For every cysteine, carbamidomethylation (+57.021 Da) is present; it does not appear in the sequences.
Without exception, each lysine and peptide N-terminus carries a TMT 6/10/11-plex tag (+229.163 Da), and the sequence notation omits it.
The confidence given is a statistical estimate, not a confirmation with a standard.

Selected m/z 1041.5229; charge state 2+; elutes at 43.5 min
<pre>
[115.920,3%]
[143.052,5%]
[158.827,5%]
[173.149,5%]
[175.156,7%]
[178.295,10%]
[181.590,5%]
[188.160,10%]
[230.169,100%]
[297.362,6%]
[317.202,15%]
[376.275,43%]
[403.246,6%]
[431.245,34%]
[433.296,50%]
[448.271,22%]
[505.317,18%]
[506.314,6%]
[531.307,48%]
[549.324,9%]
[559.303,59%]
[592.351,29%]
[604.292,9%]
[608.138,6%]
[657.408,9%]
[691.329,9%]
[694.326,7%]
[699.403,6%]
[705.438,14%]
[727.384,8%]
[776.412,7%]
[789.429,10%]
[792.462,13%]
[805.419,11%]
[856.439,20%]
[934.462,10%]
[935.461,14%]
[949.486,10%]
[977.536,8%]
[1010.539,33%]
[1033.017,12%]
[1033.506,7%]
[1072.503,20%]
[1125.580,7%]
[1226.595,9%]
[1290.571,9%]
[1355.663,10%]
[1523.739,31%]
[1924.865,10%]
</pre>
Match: SNQPAETDSMSLSEK
Posterior probability: 0.99
Alternative assignments: none found
Modified residues: only the fixed ones
Molecular formula: C80[13C]8H146N20[15N]2O33S
Monoisotopic mass: 2081.0352 Da
Explained intensity: 66%
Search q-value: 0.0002
Precursor neutral mass: 2081.031 Da
Stretches of unproven order: P4-A5, S9-M10
Marked peaks: 376.28 [y1], 505.32 [y2], 592.35 [y3], 705.44 [y4], 792.46 [y5], 1010.54 [y7], 1125.58 [y8], 1226.60 [y9], 1355.66 [y10], 1523.74 [y12], 317.20 [b1], 431.25 [b2], 559.30 [b3], 727.38 [b5], 856.44 [b6], 1072.50 [b8], 1290.57 [b10], 403.25 [a2], 531.31 [a3], 1033.02 [parent-NH3²⁺], 230.17 [intact tag]

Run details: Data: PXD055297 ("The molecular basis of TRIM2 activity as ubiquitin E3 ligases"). The study covers Homo sapiens and Mus musculus. Conditions of this sample: method: TMT isobaric labelling, high pH reversed-phase fractionation, nanoLC-MS/MS DDA; fraction: fraction 7. Proteolysis: trypsin. Fragmentation | HCD.